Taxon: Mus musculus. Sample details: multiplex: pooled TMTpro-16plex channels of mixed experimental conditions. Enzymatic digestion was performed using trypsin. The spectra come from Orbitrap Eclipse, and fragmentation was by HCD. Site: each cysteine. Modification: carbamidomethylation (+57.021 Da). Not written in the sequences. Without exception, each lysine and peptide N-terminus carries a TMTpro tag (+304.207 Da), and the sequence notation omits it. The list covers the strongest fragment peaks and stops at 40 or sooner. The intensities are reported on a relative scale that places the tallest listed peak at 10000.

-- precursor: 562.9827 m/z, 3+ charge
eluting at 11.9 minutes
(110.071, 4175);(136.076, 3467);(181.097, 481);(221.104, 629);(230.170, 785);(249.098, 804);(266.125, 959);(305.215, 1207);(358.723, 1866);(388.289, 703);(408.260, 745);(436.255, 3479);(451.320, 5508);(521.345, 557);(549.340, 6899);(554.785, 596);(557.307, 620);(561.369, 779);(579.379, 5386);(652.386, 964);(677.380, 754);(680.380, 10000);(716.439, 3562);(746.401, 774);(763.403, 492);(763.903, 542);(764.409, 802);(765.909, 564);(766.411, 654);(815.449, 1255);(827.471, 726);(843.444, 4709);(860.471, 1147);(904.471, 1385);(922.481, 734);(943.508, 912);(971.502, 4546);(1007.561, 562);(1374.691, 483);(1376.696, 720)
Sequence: MLMYQHQK
Probability correct: 99%
Elemental formula: C63[13C]14H125N15[15N]4O18S2 | Monoisotopic mass: 1685.9242 Da | Error: +1.2 ppm | Intensity explained: 84% | Bond coverage: 7 of 7 | Protein: tRNA (guanine(26)-N(2))-dimethyltransferase (Trmt1, Q3TX08) | Protein positions: 214-221 | Order not fixed by the main ion series: none
Identified fragments:
110.071,immonium H
136.076,immonium Y
266.125,QH internal
305.215,intact tag
358.723,y3^2
408.260,a1
436.255,b1
451.320,y1
521.345,a2
549.340,b2
554.785,b6^2
557.307,precursor-NH3^3
561.369,y2-H2O
579.379,y2
652.386,a3
680.380,b3
716.439,y3
815.449,a4
827.471,y4-NH3
843.444,b4
943.508,a5
971.502,b5
1007.561,y5